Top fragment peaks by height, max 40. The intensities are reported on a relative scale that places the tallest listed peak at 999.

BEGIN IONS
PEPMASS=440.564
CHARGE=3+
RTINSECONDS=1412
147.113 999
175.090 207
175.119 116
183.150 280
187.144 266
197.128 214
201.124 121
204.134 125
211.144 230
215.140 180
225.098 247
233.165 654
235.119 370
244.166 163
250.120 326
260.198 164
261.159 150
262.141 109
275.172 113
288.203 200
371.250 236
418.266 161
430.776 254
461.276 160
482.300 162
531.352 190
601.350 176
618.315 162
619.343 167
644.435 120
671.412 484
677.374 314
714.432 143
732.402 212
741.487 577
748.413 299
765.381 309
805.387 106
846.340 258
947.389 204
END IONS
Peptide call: NYFSHPISVAGK (prob. 90%)
Mods: none
Molecular formula: C61H90N16O17
Calculated monoisotopic mass: 1318.6670 Da
Bonds covered: 5 of 11
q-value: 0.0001
Order not shown by the fragments: N1-H5, P6-I7, S8-V9
Assignments:
y1 147.113
y7 671.412
a2 250.120
y5 461.276
y2 204.134
y3 275.172
Apparently also in the isolation window: HPIISALK (2+, m/z 439.78): b2 235.119, y2 260.198, y4 418.266, y5 531.352, y6 644.435, y7 741.487

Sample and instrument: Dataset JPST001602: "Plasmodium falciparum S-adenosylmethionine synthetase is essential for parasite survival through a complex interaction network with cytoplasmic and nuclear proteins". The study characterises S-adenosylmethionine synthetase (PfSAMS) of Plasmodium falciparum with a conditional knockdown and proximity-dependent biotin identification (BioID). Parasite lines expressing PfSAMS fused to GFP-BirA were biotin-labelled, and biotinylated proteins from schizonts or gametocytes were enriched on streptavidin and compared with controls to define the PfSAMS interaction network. The sample: organism: Plasmodium falciparum; strain: NF54; extract: streptavidin pull-down of biotinylated proteins; method: nanoLC-MS/MS Orbitrap Exploris 480 DDA positive mode. The sample was digested using trypsin. Ions fragmented via HCD.